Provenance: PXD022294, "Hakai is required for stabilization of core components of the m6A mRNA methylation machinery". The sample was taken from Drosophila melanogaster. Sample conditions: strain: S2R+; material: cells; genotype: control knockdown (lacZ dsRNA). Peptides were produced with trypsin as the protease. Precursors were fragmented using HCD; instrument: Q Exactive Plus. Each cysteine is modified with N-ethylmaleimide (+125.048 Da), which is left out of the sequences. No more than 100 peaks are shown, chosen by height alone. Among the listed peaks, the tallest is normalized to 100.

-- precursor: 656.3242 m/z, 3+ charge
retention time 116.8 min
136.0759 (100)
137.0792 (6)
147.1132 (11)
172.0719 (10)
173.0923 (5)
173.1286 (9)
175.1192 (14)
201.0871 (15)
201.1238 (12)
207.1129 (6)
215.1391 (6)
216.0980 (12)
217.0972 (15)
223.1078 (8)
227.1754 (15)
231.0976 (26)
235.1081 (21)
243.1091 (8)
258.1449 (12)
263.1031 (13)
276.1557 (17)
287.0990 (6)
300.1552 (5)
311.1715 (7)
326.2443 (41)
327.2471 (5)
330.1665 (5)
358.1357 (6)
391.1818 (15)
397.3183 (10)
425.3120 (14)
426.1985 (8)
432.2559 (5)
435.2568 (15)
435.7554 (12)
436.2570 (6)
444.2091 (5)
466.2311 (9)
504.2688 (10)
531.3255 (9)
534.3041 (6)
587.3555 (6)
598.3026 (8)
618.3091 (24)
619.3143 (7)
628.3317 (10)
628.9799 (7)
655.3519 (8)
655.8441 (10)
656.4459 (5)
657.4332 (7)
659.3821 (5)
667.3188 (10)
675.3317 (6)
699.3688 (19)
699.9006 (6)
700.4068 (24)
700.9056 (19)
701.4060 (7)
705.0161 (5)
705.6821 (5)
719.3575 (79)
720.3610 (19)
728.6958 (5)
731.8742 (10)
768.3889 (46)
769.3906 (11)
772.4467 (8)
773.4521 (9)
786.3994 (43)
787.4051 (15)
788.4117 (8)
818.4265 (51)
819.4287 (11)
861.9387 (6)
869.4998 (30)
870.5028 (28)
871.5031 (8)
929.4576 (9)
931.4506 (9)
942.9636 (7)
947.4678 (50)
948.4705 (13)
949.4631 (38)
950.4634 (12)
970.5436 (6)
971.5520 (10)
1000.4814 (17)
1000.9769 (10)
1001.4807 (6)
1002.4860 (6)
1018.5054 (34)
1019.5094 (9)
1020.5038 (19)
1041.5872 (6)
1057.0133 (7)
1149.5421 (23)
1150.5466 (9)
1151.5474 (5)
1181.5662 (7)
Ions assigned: 136.0759 = immonium Y, 137.0792 = immonium Y 13C, 147.1132 = y1, 173.0923 = int EA-CO, 173.1286 = int VT-CO, 201.0871 = int EA, 201.1238 = int VT, 207.1129 = int YA-CO, 216.0980 = int TN, 235.1081 = int YA, 258.1449 = y2-H2O, 276.1557 = y2, 300.1552 = int AEV, 330.1665 = int EVT, 391.1818 = y3, 444.2091 = int EVTN, 466.2311 = b9-H2O++, 504.2688 = y4, 618.3091 = y5, 619.3143 = y5 13C, 628.3317 = b6, 675.3317 = b13++, 699.3688 = b7, 719.3575 = y6, 720.3610 = y6 13C, 768.3889 = b8-H2O, 769.3906 = b8-H2O 13C, 786.3994 = b8, 787.4051 = b8 13C, 788.4117 = b8 13C2, 818.4265 = y7, 819.4287 = y7 13C, 929.4576 = y8-H2O, 931.4506 = b9-H2O, 947.4678 = y8, 948.4705 = y8 13C, 949.4631 = b9, 950.4634 = b9 13C, 1018.5054 = y9, 1019.5094 = y9 13C, 1020.5038 = b10, 1149.5421 = b11, 1150.5466 = b11 13C, 1151.5474 = b11 13C2, 1181.5662 = y10
Top hit: KLEADAASYAEVTNLDEK
Probability correct: 99%
Elemental formula: C84H135N21O33
Calculated mass: 1965.9531 Da
Precursor error: -1.2 ppm
Backbone bonds with an ion: 12 of 17
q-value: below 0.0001
Precursor neutral mass: 1965.951 Da
Looks chimeric with: FDGNAIDSQNHNDFATPPRPQFK (4+), giving 263.1031 = b2, 772.4467 = y6, 869.4998 = y7, 970.5436 = y8, 1041.5872 = y9